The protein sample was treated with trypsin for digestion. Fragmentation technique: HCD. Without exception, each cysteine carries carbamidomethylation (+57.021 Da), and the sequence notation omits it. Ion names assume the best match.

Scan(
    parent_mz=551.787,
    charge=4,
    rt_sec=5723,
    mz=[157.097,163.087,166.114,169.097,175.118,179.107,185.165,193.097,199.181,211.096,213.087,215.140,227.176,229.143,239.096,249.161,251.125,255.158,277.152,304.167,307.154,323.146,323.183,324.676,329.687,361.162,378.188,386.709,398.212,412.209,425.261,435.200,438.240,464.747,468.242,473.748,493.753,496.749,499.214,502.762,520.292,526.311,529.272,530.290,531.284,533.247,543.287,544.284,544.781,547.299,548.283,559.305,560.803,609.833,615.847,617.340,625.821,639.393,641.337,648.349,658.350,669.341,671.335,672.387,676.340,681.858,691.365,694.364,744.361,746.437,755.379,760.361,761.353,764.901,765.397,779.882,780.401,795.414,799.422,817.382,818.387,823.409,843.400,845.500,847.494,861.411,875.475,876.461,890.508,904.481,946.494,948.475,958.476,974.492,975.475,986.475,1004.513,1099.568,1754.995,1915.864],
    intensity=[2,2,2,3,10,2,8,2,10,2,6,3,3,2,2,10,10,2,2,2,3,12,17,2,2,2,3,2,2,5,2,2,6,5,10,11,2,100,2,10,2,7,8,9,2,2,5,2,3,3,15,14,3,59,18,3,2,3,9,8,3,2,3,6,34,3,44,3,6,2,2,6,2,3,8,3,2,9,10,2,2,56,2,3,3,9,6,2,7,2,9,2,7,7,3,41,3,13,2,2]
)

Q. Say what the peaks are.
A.
- 166.114: y2 2+
- 175.118: y1
- 199.181: internal-IL-CO
- 227.176: internal-IL
- 249.161: internal-YI-CO
- 277.152: internal-YI
- 329.687: y5 2+
- 378.188: y6-NH3 2+
- 386.709: y6 2+
- 412.209: b7 2+
- 468.242: y7 2+
- 496.749: y8 2+
- 529.272: b5
- 544.284: y4-NH3
- 544.781: y9-NH3 2+
- 609.833: y10 2+
- 641.337: y5-NH3
- 648.349: a6
- 676.340: b6
- 691.365: y11 2+
- 755.379: y6-NH3
- 764.901: y12 2+
- 795.414: a7
- 823.409: b7
- 958.476: a8
- 974.492: y8-H2O
- 975.475: y8-NH3
- 986.475: b8
- 1099.568: b9

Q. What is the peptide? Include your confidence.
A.
#1 ARVDSFFYILGYNPETRR - 99%

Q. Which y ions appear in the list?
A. y1, y2, y5, y6, y7, y8, y10, y11 and y12.

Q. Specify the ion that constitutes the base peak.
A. m/z 496.749 = y8 2+; the last 8 residues (GYNPETRR), charge 2+.